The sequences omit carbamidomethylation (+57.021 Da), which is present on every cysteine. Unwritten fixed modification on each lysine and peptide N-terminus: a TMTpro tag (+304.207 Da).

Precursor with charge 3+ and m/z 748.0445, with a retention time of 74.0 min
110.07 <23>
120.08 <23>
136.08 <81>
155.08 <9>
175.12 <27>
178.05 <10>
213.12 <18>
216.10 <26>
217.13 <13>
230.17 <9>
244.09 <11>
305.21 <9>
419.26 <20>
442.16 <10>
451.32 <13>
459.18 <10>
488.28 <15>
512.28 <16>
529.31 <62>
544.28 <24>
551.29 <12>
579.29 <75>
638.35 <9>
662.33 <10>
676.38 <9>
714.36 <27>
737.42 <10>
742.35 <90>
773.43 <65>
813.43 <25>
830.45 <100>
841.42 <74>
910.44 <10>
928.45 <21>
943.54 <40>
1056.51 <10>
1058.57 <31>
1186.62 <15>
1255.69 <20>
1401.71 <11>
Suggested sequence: NCYVSQQDLGPFPSGIR
Confidence: confident
Molecular formula: C92[13C]7H153N25[15N]2O30S
Backbone bonds with an ion: 13 of 16
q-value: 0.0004
Protein's organism: Mus musculus
Observed mass: 2241.112 Da
Order taken from the database: P13-I16
Fragment annotation: immonium F (120.08), immonium Y (136.08), int GP (155.08), y1 (175.12), int SQ (216.10), int QD (244.09), intact tag (305.21), b1 (419.26), int SQQD (459.18), y5-17 (512.28), y5 (529.31), a2 (551.29), b2 (579.29), y6 (676.38), a3 (714.36), b3 (742.35), y7 (773.43), y8-17 (813.43), y8 (830.45), b4 (841.42), b5-18 (910.44), b5 (928.45), y9 (943.54), b6 (1056.51), y10 (1058.57), y11 (1186.62), y13 (1401.71)

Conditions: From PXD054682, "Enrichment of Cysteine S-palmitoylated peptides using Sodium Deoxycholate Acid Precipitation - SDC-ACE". The study's record names Acyrthosiphon pisum and Mus musculus. Carbonate membrane enrichment, NEM blocking of free cysteines, Lys-C/trypsin digestion, TMTpro labelling, SDC acid precipitation, DTT de-palmitoylation and iodoacetamide alkylation, high-pH RP fractionation into 20 fractions; nanoLC C18, Orbitrap Exploris 480, HCD. Proteins were proteolysed with trypsin. These are HCD spectra.